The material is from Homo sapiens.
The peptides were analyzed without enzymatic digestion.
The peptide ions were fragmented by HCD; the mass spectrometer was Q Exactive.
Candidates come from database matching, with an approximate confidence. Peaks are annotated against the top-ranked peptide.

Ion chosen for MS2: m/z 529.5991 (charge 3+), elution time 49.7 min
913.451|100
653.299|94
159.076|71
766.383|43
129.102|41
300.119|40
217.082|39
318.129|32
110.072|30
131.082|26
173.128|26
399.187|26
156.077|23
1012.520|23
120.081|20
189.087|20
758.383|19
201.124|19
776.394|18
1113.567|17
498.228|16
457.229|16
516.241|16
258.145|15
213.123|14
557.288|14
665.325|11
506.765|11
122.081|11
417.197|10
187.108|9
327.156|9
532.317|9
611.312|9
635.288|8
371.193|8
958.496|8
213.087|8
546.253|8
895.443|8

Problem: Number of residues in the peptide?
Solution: A total of 14 residues.

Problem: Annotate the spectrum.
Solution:
156.077  y1 +H
653.299  y5
327.156  y5 2+
766.383  y6 +L
913.451  y7 +F
457.229  y7 2+
1012.520  y8 +V
506.765  y8 2+
1113.567  y9 +T
557.288  y9 2+
665.325  y11 2+ +SE
159.076  b2 +TG
258.145  b3 +V
635.288  y5-H2O
895.443  y7-H2O
131.082  a2
173.128  internal-TV-CO
187.108  internal-VS
189.087  internal-SE-CO
201.124  internal-TV
217.082  internal-SE
300.119  internal-SET-H2O
318.129  internal-SET
417.197  internal-VSET
498.228  internal-PRED
110.072  imm(H)
120.081  imm(F)

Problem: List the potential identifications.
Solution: TGVSETVFLPREDH 99%

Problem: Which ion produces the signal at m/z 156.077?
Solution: m/z 156.077 = y1; the last residue (H), charge 1+.

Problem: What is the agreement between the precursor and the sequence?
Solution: m/z (calc) = 529.5985; error = +1.2 ppm.

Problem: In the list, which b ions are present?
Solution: b2 and b3.